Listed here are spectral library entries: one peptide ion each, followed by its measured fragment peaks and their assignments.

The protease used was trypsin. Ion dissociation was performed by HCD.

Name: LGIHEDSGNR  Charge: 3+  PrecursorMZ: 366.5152
<pre>
814.343 (7) <y7+>
677.284 (30) <y6+>
659.270 (3) <y6-H2O+>
552.241 (2)
548.241 (16) <y5+>
525.309 (2)
492.727 (5) <y9++>
489.263 (3)
475.209 (2)
456.241 (2)
437.213 (2) <GIHE internal>
433.214 (15) <y4+>
407.675 (17) <y7++>
405.722 (2)
376.182 (3)
350.935 (2)
346.183 (4) <y3+>
308.171 (10) <GIH internal>
290.161 (7)
286.141 (3)
274.164 (3)
267.108 (6) <HE internal>
262.190 (2)
251.149 (2) <IH internal>
250.094 (5)
249.099 (2) <HE-H2O internal>
237.123 (5)
223.107 (2)
215.838 (3)
215.815 (3)
204.134 (6)
201.122 (2)
197.128 (4)
196.144 (2)
187.071 (7)
175.119 (13) <y1+>
173.128 (4)
171.112 (6) <b2+>
166.061 (2)
159.076 (15)
158.093 (3) <y1-NH3+>
152.057 (2)
147.112 (3)
143.118 (22) <a2+>
141.065 (3)
136.075 (24)
136.063 (4)
130.086 (3)
129.102 (12)
129.066 (2)
116.070 (2)
115.086 (3)
112.087 (3) <immonium R-NH3>
110.071 (38) <immonium H>
110.063 (3)
102.055 (3) <immonium E>
101.072 (2)
99.055 (2)
91.054 (2)
88.040 (6) <immonium D>
86.103 (3)
86.097 (100) <immonium L/I>
84.081 (13)
84.045 (9) <immonium E-H2O>
</pre>
Estimated probability: 99%

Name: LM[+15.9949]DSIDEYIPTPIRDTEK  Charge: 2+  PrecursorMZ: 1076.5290
<pre>
1892.900 (4)
1891.948 (5) <y16+>
1776.855 (4)
1690.868 (2)
1689.890 (3) <y14+>
1576.787 (16) <y13+>
1559.730 (2)
1461.754 (11) <y12+>
1334.701 (2)
1332.715 (13) <y11+>
1169.648 (19) <y10+>
1096.484 (3) <b9+>
1078.481 (2) <b9-H2O+>
1068.512 (3)
1056.567 (100) <y9+>
1044.527 (17) <precursor-CH4SO++>
1041.561 (2)
1038.559 (8) <y9-H2O+>
1033.485 (2)
1032.496 (4)
1012.538 (3)
983.403 (7) <b8+>
965.394 (4) <b8-H2O+>
959.517 (3) <y8+>
955.408 (2) <a8+>
946.462 (2) <y16++>
928.472 (7)
919.411 (5)
910.469 (5)
901.401 (3)
889.438 (3)
888.953 (3) <y15++>
858.469 (12) <y7+>
820.332 (3) <b7+>
818.362 (2)
802.328 (3) <b7-H2O+>
756.336 (2) <b7-CH4SO+>
723.282 (2)
691.298 (5) <b6+>
673.289 (2) <b6-H2O+>
648.333 (4) <y5+>
590.246 (2)
578.214 (2)
576.272 (2) <b5+>
558.258 (4) <b5-H2O+>
548.276 (3) <a5+>
530.266 (2)
521.220 (4) <IDEY internal>
492.230 (2) <y4+>
463.185 (9) <b4+>
445.174 (8) <b4-H2O+>
427.180 (2)
408.139 (3) <DEY internal>
399.188 (2) <b4-CH4SO+>
377.203 (6) <y3+>
376.152 (9) <b3+>
350.103 (2) <M[+15.9949]DS internal>
332.091 (2) <M[+15.9949]DS-H2O internal>
312.155 (2) <b3-CH4SO+>
263.069 (4) <M[+15.9949]D internal>
261.126 (8) <b2+>
244.100 (3)
197.129 (2) <b2-CH4SO+>
180.101 (14)
</pre>
Estimated probability: 99%